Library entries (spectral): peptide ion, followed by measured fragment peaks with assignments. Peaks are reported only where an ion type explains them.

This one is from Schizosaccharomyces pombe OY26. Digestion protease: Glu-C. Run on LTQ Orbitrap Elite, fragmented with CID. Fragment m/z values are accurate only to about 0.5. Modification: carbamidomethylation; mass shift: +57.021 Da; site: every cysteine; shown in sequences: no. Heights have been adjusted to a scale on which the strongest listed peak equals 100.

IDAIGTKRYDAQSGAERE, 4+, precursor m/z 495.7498
(229.04 12%) <b2>
(324.63 6%) <y6++>
(433.25 24%) <y3>
(504.23 20%) <y4>
(505.25 7%) <y4 isotope>
(567.31 8%) <b10++>
(584.83 66%) <y16+++>
(603.09 7%) <b11++>
(611.70 52%) <b17+++>
(623.18 100%) <y17+++>
(648.29 21%) <y6>
(649.39 7%) <y6 isotope>
(667.27 16%) <b12++>
(738.84 6%) <b14++>
Confidence in the match: firm, 99%

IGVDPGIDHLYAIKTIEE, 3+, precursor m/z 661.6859
(385.20 7%) <b4>
(509.33 2%) <b10++>
(533.90 9%) <y14+++>
(619.40 4%) <y5>
(732.55 3%) <y6>
(751.47 3%) <y13++>
(785.45 4%) <y7-H2O>
(800.36 100%) <y14++>
(803.56 3%) <y7>
(804.42 2%) <y7 isotope>
(907.44 23%) <y16++>
(935.56 20%) <y17++>
(966.60 4%) <y8>
(967.59 2%) <y8 isotope>
Confidence in the match: firm, 99%